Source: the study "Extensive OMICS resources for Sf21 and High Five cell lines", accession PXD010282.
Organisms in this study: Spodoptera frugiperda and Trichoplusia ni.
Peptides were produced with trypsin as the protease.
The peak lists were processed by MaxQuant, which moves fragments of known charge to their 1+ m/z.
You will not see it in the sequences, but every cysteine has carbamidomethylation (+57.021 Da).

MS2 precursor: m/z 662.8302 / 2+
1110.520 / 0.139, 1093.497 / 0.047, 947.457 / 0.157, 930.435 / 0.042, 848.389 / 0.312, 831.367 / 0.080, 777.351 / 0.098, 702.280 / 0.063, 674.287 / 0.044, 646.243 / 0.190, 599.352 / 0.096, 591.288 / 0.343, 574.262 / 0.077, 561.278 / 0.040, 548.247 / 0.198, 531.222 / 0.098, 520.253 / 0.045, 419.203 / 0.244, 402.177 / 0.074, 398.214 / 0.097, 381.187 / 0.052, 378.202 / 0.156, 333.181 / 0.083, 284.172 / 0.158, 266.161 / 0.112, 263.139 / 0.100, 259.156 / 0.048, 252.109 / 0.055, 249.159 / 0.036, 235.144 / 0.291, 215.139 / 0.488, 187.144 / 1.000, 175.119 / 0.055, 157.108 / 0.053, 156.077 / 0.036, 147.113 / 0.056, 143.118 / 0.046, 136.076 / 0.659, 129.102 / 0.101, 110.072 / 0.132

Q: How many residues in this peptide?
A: The peptide is 11 residues long.

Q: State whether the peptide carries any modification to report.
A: None.

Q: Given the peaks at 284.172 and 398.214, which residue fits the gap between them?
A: With a residue mass of 114.043, asparagine (N) matches the gap of 114.042.

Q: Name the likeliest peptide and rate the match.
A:
#1 TLYVADTYNHK - 0.99

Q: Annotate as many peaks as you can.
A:
y1 +K: 147.113
y2 +H: 284.172
y3 +N: 398.214
y4 +Y: 561.278
y6 +DT: 777.351
y7 +A: 848.389
y8 +V: 947.457
y9 +Y: 1110.520
b2 +TL: 215.139
b3 +Y: 378.202
y1-H2O: 129.102
y2-H2O: 266.161
y3-NH3: 381.187
y7-NH3: 831.367
y8-NH3: 930.435
y9-NH3: 1093.497
a2: 187.144
internal-YV-CO: 235.144
internal-NH: 252.109
internal-YV: 263.139
imm. H: 110.072
imm. Y: 136.076

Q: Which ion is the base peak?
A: The peak at m/z 187.144 is assigned to a2, which represents the first 2 residues (TL), charge 1+, minus CO.

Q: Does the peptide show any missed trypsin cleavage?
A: There are none.